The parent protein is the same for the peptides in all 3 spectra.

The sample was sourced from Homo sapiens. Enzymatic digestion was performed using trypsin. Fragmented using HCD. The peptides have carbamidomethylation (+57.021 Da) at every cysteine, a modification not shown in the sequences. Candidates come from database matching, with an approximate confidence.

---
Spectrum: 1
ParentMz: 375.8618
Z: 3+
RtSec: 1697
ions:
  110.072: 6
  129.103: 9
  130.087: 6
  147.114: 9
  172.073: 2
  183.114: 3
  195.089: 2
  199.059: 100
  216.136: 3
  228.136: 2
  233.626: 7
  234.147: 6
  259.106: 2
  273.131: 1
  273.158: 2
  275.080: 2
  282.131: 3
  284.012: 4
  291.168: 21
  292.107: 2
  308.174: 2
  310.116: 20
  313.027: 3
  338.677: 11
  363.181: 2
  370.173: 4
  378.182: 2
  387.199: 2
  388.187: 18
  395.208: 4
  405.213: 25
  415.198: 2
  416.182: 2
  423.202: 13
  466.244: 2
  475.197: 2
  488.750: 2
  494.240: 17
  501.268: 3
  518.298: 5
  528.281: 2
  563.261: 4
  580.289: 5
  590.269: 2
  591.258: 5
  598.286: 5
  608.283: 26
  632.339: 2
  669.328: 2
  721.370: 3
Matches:
1. DGHLANLNGSK	99%
Fragment ions: 147.114 (y1) | 234.147 (y2) | 291.168 (y3) | 405.213 (y4) | 518.298 (y5) | 632.339 (y6) | 310.116 (b3) | 423.202 (b4) | 494.240 (b5) | 608.283 (b6) | 721.370 (b7) | 129.103 (y1-18) | 130.087 (y1-17) | 216.136 (y2-18) | 273.158 (y3-18) | 387.199 (y4-18) | 388.187 (y4-17) | 501.268 (y5-17) | 292.107 (b3-18) | 590.269 (b6-18) | 591.258 (b6-17) | 395.208 (a4) | 466.244 (a5) | 580.289 (a6) | 172.073 (internal NG) | 195.089 (internal GH) | 228.136 (internal NL) | 259.106 (internal NGS) | 308.174 (internal GHL) | 110.072 (Imm-H)

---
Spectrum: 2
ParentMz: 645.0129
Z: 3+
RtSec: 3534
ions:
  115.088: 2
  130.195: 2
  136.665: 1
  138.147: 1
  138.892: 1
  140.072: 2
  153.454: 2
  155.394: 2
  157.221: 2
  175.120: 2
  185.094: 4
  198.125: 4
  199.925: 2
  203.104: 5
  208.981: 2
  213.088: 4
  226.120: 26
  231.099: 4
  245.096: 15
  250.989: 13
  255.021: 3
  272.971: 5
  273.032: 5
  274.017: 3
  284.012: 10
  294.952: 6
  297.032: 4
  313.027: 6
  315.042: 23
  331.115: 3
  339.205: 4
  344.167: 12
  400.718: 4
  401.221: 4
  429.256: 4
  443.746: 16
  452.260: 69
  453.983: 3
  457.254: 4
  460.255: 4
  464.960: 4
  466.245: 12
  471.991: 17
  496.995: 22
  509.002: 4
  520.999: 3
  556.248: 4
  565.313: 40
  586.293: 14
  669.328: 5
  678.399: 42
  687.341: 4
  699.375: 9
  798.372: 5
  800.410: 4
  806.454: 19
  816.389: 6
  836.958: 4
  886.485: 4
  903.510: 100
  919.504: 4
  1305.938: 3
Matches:
1. ETPM[Oxidation]VLELTPQIVQYR	99%
Fragment ions: 175.120 (y1) | 466.245 (y3) | 565.313 (y4) | 678.399 (y5) | 806.454 (y6) | 903.510 (y7) | 452.260 (y7(2+)) | 231.099 (b2) | 687.341 (b6) | 816.389 (b7) | 886.485 (y7-17) | 443.746 (y7-17(2+)) | 213.088 (b2-18) | 556.248 (b5-18) | 669.328 (b6-18) | 798.372 (b7-18) | 203.104 (a2) | 198.125 (internal PQ-28) | 226.120 (internal PQ) | 245.096 (internal PM[Oxidation]) | 339.205 (internal PQI) | 344.167 (internal PM[Oxidation]V) | 457.254 (internal PM[Oxidation]VL) | 586.293 (internal PM[Oxidation]VLE) | 699.375 (internal PM[Oxidation]VLEL)

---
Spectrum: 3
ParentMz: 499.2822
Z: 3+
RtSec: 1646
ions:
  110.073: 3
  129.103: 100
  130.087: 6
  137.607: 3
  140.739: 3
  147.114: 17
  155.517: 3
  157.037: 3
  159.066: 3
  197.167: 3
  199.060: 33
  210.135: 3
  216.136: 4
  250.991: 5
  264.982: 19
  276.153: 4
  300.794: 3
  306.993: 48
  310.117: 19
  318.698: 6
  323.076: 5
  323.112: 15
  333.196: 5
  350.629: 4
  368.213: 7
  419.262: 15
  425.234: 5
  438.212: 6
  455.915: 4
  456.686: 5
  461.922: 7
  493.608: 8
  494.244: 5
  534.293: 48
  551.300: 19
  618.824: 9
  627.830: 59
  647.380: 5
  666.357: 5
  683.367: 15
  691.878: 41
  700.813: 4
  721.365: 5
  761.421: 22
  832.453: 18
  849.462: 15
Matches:
1. IKDGHLANLN[Deamidated]GSKK	99%
Fragment ions: 147.114 (y1) | 419.262 (y4) | 210.135 (y4(2+)) | 534.293 (y5) | 647.380 (y6) | 761.421 (y7) | 832.453 (y8) | 627.830 (y12(2+)) | 691.878 (y13(2+)) | 551.300 (b5) | 276.153 (b5(2+)) | 368.213 (b7(2+)) | 849.462 (b8) | 425.234 (b8(2+)) | 129.103 (y1-18) | 130.087 (y1-17) | 618.824 (y12-18(2+)) | 683.367 (y13-17(2+)) | 666.357 (b13-18(2+)) | 493.608 (prec-17(3+)) | 216.136 (internal SK) | 310.117 (internal DGH) | 438.212 (internal KDGH) | 110.073 (Imm-H)

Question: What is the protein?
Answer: Transcription termination factor 2, mitochondrial (MTERF2, Q49AM1).

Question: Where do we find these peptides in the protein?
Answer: ETPMVLELTPQIVQYR (318-333), IKDGHLANLNGSKK (344-357), DGHLANLNGSK (346-356).

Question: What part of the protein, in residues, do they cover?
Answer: 30 of its 385 residues (8%).